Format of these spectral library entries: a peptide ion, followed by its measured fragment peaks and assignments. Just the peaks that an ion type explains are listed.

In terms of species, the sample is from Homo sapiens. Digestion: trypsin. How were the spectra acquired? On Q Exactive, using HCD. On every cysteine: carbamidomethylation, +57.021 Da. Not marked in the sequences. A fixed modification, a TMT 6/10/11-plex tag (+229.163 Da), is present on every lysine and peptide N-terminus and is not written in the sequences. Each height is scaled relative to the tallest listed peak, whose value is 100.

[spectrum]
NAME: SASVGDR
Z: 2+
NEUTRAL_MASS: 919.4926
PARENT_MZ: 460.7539
158.092, 26 [y1-NH3]
175.119, 100 [y1]
230.170, 52 [whole tag]
273.119, 8 [y2-NH3]
289.207, 9 [a1]
317.202, 16 [b1]
330.141, 13 [y3-NH3]
347.167, 5 [y3]
360.245, 8 [a2]
388.239, 17 [b2]
429.209, 3 [y4-NH3]
447.276, 8 [a3]
451.748, 10 [precursor-H2O++]
457.260, 9 [b3-H2O]
475.271, 55 [b3]
533.269, 5 [y5]
546.344, 13 [a4]
556.329, 7 [b4-H2O]
574.338, 15 [b4]
604.305, 12 [y6]
631.360, 16 [b5]
746.390, 31 [b6]
ID confidence: 99%